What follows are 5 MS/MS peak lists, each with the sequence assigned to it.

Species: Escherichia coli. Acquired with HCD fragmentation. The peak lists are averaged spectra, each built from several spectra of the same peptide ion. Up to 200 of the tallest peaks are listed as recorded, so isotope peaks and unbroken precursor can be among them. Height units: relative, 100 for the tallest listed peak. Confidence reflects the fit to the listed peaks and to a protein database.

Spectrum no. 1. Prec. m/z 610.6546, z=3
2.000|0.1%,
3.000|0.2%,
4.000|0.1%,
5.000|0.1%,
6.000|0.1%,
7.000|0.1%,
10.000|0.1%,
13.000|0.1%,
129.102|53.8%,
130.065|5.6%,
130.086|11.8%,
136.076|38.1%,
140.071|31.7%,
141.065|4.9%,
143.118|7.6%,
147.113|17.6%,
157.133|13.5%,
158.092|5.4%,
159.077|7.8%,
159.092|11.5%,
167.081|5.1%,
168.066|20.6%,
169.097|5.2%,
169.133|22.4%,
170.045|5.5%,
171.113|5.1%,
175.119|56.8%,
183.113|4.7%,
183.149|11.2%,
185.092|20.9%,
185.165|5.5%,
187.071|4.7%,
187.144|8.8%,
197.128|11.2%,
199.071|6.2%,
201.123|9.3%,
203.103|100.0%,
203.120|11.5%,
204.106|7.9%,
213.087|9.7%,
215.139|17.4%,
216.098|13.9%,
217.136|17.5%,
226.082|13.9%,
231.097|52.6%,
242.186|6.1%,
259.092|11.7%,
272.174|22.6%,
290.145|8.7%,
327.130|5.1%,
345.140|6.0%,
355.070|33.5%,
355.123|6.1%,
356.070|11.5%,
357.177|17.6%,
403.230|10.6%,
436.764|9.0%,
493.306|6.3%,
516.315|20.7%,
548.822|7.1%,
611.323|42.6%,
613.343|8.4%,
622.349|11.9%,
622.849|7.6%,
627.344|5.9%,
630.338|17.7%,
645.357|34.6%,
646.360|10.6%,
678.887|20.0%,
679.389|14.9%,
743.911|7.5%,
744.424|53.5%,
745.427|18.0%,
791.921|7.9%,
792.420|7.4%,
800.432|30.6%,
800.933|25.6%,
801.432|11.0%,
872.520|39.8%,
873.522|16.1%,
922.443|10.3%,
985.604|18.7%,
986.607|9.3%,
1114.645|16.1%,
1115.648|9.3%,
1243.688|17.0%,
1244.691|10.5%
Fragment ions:
175.119 y1 +R
290.145 y2 +D
403.230 y3 +I
516.315 y4 +L
645.357 y5 +E
744.424 y6 +V
872.520 y7 +K
436.764 y7 2+
985.604 y8 +I
493.306 y8 2+
1114.645 y9 +E
1243.688 y10 +E
622.349 y10 2+
678.887 y11 2+ +L
800.432 y13 2+ +NE
231.097 b2 +TE
345.140 b3 +N
158.092 y1-NH3
627.344 y5-H2O
548.822 y9-H2O 2+
613.343 y10-H2O 2+
791.921 y13-NH3 2+
213.087 b2-H2O
327.130 b3-H2O
203.103 a2
242.186 int. IK
259.092 int. EE
357.177 int. NEL
204.106 a2 iso1
622.849 y10 2+ iso1
646.360 y5 iso1
679.389 y11 2+ iso1
745.427 y6 iso1
792.420 y13-NH3 2+ iso1
800.933 y13 2+ iso1
801.432 y13 2+ iso2
873.522 y7 iso1
986.607 y8 iso1
1115.648 y9 iso1
1244.691 y10 iso1
Interpretation: TENELEEIKVELIDR (near certain)
Mods: none; Chemical formula: C78H132N20O30; Source protein: Transcription-repair-coupling factor (mfd, P30958)

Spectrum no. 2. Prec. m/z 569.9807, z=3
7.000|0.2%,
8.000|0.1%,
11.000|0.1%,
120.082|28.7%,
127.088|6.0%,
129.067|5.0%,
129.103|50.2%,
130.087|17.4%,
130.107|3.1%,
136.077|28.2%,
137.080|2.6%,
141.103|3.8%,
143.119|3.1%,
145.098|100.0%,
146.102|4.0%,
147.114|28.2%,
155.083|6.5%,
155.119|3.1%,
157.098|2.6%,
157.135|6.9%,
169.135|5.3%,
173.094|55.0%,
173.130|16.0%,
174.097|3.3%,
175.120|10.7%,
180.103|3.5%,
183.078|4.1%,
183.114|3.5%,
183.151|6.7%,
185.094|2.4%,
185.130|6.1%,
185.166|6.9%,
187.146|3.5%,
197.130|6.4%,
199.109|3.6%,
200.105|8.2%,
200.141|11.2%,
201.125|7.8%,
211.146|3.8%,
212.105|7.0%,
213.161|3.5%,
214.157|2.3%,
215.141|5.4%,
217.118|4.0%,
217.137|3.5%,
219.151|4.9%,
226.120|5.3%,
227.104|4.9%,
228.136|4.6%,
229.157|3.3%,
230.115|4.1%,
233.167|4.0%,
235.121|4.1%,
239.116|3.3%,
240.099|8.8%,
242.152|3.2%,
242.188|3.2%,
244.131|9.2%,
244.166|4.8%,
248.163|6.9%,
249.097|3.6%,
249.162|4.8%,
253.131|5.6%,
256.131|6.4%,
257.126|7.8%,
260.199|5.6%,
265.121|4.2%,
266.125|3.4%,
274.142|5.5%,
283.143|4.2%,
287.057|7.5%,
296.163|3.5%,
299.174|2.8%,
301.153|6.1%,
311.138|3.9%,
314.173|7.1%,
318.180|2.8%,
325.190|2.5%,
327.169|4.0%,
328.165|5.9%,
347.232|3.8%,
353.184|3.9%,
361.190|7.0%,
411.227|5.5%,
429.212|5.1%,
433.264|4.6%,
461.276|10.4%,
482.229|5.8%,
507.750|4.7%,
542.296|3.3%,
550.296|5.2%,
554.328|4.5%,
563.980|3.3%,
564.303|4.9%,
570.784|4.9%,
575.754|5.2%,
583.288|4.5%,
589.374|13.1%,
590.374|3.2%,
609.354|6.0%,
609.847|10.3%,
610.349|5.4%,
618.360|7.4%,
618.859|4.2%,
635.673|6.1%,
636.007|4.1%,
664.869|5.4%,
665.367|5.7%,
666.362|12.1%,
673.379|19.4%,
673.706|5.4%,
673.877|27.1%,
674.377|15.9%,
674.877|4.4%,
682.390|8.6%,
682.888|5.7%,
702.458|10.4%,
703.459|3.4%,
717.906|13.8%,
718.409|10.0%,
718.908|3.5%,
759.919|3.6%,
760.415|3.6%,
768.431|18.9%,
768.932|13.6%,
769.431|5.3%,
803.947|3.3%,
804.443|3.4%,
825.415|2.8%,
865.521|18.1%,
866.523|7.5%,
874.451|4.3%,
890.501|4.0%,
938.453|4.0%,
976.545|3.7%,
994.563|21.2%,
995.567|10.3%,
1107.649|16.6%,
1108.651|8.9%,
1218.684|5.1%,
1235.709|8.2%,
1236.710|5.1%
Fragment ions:
147.114 y1 +K
260.199 y2 +I
347.232 y3 +S
461.276 y4 +N
589.374 y5 +K
702.458 y6 +L
865.521 y7 +Y
433.264 y7 2+
994.563 y8 +E
1107.649 y9 +L
554.328 y9 2+
1235.709 y10 +Q
618.360 y10 2+
682.390 y11 2+ +Q
717.906 y12 2+ +A
768.431 y13 2+ +T
803.947 y14 2+ +A
173.094 b2 +TA
274.142 b3 +T
129.103 y1-H2O
130.087 y1-NH3
242.188 y2-H2O
976.545 y8-H2O
1218.684 y10-NH3
609.354 y10-H2O 2+
609.847 y10-NH3 2+
673.379 y11-H2O 2+
673.877 y11-NH3 2+
759.919 y13-NH3 2+
155.083 b2-H2O
256.131 b3-H2O
327.169 b4-H2O
583.288 b6-H2O
825.415 b8-H2O
145.098 a2
563.980 precursor-H2O 3+
173.130 int. SI-CO
183.114 int. SI-H2O
200.105 int. AQ
201.125 int. SI
214.157 int. QL-CO
226.120 int. ATA-H2O
242.152 int. QL
244.131 int. ATA
257.126 int. QQ
283.143 int. TAQ-H2O
301.153 int. TAQ
328.165 int. AQQ
429.212 int. TAQQ
136.077 imm(Y)
130.107 y1-H2O iso1
137.080 imm(Y) iso1
146.102 a2 iso1
174.097 b2 iso1
590.374 y5 iso1
610.349 y10-NH3 2+ iso1
618.859 y10 2+ iso1
674.377 y11-NH3 2+ iso1
674.877 y11-NH3 2+ iso2
682.888 y11 2+ iso1
703.459 y6 iso1
718.409 y12 2+ iso1
718.908 y12 2+ iso2
760.415 y13-NH3 2+ iso1
768.932 y13 2+ iso1
769.431 y13 2+ iso2
804.443 y14 2+ iso1
866.523 y7 iso1
995.567 y8 iso1
1108.651 y9 iso1
1236.710 y10 iso1
Interpretation: TATAQQLEYLKNSIK (near certain)
Mods: none; Chemical formula: C75H126N20O25; Source protein: Adenine phosphoribosyltransferase (apt, P69503)

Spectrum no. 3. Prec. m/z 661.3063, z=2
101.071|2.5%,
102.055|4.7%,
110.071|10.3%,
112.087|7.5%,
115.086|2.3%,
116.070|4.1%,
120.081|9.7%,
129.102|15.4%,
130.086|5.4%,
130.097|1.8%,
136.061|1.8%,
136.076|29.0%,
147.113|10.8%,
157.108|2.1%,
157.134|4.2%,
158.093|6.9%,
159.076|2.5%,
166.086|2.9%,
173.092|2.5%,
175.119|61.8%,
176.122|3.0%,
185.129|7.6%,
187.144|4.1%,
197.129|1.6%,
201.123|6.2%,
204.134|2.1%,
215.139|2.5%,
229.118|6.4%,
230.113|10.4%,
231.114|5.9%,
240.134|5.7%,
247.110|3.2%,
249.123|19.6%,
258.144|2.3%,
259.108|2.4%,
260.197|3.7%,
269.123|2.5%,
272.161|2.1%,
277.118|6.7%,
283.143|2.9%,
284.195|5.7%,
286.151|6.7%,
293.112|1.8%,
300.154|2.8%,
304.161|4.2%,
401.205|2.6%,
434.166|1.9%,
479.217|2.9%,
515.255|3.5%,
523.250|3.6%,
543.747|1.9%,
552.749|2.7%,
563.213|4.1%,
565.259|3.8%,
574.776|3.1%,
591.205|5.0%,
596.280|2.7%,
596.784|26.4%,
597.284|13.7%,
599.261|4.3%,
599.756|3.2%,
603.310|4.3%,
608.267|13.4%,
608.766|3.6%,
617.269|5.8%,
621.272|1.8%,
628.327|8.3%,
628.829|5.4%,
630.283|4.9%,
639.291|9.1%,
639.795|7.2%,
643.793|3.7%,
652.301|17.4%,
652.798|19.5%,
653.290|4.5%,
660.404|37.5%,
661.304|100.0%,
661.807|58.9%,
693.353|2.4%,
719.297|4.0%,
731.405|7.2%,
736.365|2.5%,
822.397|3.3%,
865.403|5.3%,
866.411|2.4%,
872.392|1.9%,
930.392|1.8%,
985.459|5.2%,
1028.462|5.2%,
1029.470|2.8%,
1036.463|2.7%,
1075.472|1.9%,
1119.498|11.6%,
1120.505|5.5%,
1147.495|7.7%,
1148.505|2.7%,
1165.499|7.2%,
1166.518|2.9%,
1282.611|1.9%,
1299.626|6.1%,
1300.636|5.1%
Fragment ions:
175.119 y1 +R
603.310 y5
215.139 b2 +TL
272.161 b3 +G
401.205 b4 +E
719.297 b7 +M[Oxidation]NG
1147.495 b11
157.108 y1-H2O
158.093 y1-NH3
197.129 b2-H2O
187.144 a2
1119.498 a11
652.301 precursor-H2O 2+
652.798 precursor-NH3 2+
661.304 precursor 2+
300.154 int. LGE
102.055 imm(E)
112.087 imm(R-NH3)
176.122 y1 iso1
653.290 precursor-NH3 2+ iso1
661.807 precursor 2+ iso1
1120.505 a11 iso1
1148.505 b11 iso1
Interpretation: TLGEM[Oxidation]NGDAELR (very likely)
Mods: oxidation on M5; Chemical formula: C52H88N16O22S; Source protein: AsmA family protein YhjG (yhjG, P37645)

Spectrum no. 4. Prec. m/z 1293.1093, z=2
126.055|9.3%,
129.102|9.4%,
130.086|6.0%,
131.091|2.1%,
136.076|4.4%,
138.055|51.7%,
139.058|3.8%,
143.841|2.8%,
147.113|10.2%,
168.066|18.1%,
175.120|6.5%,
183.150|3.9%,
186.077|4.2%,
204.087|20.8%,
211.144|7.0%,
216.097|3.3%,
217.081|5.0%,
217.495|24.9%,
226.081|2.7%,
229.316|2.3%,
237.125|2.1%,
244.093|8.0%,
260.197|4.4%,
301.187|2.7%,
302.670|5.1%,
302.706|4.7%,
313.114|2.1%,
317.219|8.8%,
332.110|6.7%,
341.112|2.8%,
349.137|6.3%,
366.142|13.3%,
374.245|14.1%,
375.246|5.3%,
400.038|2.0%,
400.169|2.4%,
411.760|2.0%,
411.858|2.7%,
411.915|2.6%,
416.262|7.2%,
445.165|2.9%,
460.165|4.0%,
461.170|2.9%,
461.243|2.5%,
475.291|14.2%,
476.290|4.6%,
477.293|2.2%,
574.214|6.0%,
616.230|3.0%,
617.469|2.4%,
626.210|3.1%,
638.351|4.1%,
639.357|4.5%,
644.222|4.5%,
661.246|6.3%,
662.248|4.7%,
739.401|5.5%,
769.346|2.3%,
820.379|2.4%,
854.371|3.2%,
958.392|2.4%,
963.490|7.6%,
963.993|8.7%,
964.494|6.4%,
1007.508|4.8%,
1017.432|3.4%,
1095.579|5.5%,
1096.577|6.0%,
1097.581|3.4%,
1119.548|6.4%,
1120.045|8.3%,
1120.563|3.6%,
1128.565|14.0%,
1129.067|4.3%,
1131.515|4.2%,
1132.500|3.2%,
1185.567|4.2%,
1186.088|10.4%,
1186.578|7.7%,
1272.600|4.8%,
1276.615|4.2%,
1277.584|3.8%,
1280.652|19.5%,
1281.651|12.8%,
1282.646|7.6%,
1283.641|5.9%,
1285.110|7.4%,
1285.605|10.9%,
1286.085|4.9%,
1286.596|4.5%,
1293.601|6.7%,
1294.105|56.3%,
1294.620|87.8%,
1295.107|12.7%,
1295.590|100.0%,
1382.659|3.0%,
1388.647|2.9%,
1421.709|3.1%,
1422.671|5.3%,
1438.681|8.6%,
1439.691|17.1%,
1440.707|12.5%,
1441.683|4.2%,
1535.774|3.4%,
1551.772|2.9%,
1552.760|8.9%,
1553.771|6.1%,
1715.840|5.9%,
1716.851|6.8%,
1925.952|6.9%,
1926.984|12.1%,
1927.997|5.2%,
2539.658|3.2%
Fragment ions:
147.113 y1 +K
260.197 y2 +L
317.219 y3 +G
374.245 y4 +G
475.291 y5 +T
638.351 y6 +Y
739.401 y7 +T
1095.579 y10 +RAE
1438.681 y14
1551.772 y15 +I
217.081 b2 +TD
332.110 b3 +D
460.165 b4 +Q
574.214 b5 +N
661.246 b6 +S
129.102 y1-H2O
130.086 y1-NH3
644.222 b6-NH3
854.371 b8-NH3
1017.432 b9-NH3
136.076 imm(Y)
375.246 y4 iso1
476.290 y5 iso1
477.293 y5 iso2
662.248 b6 iso1
1096.577 y10 iso1
1097.581 y10 iso2
Interpretation: TDDQNSPLYIGNGDRAETYTGGLK (near certain)
Mods: none; Chemical formula: C109H169N31O42

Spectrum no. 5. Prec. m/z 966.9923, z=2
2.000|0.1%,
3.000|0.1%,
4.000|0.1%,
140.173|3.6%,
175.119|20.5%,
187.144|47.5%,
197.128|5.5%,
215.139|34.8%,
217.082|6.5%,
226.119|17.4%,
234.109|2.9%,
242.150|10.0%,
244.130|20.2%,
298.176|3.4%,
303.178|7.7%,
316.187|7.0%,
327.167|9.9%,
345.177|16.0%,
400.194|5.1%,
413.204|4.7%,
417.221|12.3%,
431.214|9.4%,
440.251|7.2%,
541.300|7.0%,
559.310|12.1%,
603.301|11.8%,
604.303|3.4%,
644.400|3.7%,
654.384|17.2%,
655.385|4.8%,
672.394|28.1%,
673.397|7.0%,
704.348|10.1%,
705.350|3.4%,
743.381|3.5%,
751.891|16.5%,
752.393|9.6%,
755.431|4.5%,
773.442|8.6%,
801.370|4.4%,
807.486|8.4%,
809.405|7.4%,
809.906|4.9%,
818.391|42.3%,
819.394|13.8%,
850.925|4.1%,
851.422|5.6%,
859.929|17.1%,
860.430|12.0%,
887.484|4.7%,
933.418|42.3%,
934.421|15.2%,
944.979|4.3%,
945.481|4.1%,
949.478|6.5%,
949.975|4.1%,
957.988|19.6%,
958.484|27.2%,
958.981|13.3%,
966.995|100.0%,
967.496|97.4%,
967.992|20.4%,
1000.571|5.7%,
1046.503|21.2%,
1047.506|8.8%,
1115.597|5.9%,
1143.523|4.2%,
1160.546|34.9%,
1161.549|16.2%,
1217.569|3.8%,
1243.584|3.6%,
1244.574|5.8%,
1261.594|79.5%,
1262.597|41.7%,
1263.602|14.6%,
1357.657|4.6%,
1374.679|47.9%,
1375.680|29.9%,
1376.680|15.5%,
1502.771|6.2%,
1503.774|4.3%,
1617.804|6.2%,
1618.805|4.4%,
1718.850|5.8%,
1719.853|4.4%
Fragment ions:
175.119 y1 +R
303.178 y2 +Q
417.221 y3 +N
603.301 y4 +W
704.348 y5 +T
818.391 y6 +N
933.418 y7 +D
1046.503 y8 +I
1160.546 y9 +N
1261.594 y10 +T
1374.679 y11 +L
1502.771 y12 +K
751.891 y12 2+
1617.804 y13 +D
809.405 y13 2+
1718.850 y14 +T
859.929 y14 2+
215.139 b2 +TL
316.187 b3 +T
431.214 b4 +D
559.310 b5 +K
672.394 b6 +L
773.442 b7 +T
887.484 b8 +N
1000.571 b9 +I
1115.597 b10 +D
400.194 y3-NH3
801.370 y6-NH3
1143.523 y9-NH3
1243.584 y10-H2O
1244.574 y10-NH3
1357.657 y11-NH3
743.381 y12-NH3 2+
850.925 y14-H2O 2+
851.422 y14-NH3 2+
197.128 b2-H2O
298.176 b3-H2O
413.204 b4-H2O
541.300 b5-H2O
654.384 b6-H2O
755.431 b7-H2O
187.144 a2
644.400 a6
957.988 precursor-H2O 2+
958.484 precursor-NH3 2+
966.995 precursor 2+
217.082 int. TD
244.130 int. DK
327.167 int. TDK-H2O
345.177 int. TDK
604.303 y4 iso1
655.385 b6-H2O iso1
673.397 b6 iso1
705.350 y5 iso1
752.393 y12 2+ iso1
809.906 y13 2+ iso1
819.394 y6 iso1
860.430 y14 2+ iso1
934.421 y7 iso1
958.981 precursor-NH3 2+ iso1
967.496 precursor 2+ iso1
967.992 precursor 2+ iso2
1047.506 y8 iso1
1161.549 y9 iso1
1262.597 y10 iso1
1263.602 y10 iso2
1375.680 y11 iso1
1376.680 y11 iso2
1503.774 y12 iso1
1618.805 y13 iso1
1719.853 y14 iso1
Interpretation: TLTDKLTNIDNTWNQR (near certain)
Mods: none; Chemical formula: C82H133N25O29; Source protein: Uncharacterized protein YgiM (ygiM, P0ADT8)